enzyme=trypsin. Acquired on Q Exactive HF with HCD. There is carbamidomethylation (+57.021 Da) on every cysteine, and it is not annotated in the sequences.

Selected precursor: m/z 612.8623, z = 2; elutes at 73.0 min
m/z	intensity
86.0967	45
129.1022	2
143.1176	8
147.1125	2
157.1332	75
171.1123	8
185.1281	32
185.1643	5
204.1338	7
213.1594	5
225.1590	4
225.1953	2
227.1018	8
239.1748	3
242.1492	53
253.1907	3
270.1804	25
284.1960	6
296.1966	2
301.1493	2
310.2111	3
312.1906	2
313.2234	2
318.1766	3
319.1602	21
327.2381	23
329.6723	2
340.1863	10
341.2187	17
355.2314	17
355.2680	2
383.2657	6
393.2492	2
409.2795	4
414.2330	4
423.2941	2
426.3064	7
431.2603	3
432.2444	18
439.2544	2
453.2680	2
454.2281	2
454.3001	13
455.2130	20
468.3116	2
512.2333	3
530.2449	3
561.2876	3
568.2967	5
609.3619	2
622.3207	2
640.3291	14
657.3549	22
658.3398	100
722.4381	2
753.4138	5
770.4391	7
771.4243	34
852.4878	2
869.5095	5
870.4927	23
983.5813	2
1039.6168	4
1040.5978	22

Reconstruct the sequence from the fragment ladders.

The uncharged mass of the precursor at m/z 612.8623 (2+) is 1223.710 Da.

y ladder from the C-terminus, baseline water + proton = 19.018:
y1 147.1125: +128.0947 = K
y2 204.1338: +57.0213 = G
y3 319.1602: +115.0264 = a mass that would fit D
y4 432.2444: +113.0842 = L/I
y5 561.2876: +129.0432 = E
y6 658.3398: +97.0522 = P
y7 771.4243: +113.0845 = L/I
y8 870.4927: +99.0684 = V
y9 983.5813: +113.0886 = L/I
y10 1040.5978: +57.0165 = G
Going from the last y ion to the whole peptide (MH+): 184.12 = maybe A + L/I; order not shown

b series read N-terminus first; origin at a proton (1.007):
b2 185.1281: +184.1208 = maybe A + L/I; order not shown
b3 242.1492: +57.0211 = G
b4 355.2314: +113.0822 = L/I
b5 454.3001: +99.0687 = V

That gives [184.1208 Da]GLVLPEL[115.0264 Da]GK; these steps do not settle the rest. Any L could be I.

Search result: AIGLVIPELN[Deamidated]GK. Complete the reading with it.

184.1208: AI, 184.121 by calculation
115.0264: N[Deamidated], 115.027 by calculation
Calculated mass 1223.713 Da; observed 1223.710 Da.

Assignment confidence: 95%
Fragment ions: imm L/I = 86.10, y1-H2O = 129.10, IG-CO internal = 143.12, y1 = 147.11, a2 = 157.13, IG internal = 171.11, b2 = 185.13, LV-CO internal = 185.16, y2 = 204.13, LV internal = 213.16, PE internal = 227.10, b3 = 242.15, GLV internal = 270.18, IGL internal = 284.20, y3-H2O = 301.15, VIP internal = 310.21, y3 = 319.16, a4 = 327.24, y6++ = 329.67, IPE internal = 340.19, b4 = 355.23, IGLV internal = 383.27, y4-H2O = 414.23, LVIP internal = 423.29, a5 = 426.31, y4 = 432.24, VIPE internal = 439.25, IPEL internal = 453.27, b5 = 454.30, PELN[Deamidated] internal = 455.21, PELN[Deamidated]G internal = 512.23, y5 = 561.29, y6-H2O = 640.33, y6 = 658.34, y7-H2O = 753.41, y7 = 771.42, y8-H2O = 852.49, y8 = 870.49, y9 = 983.58, y10 = 1040.60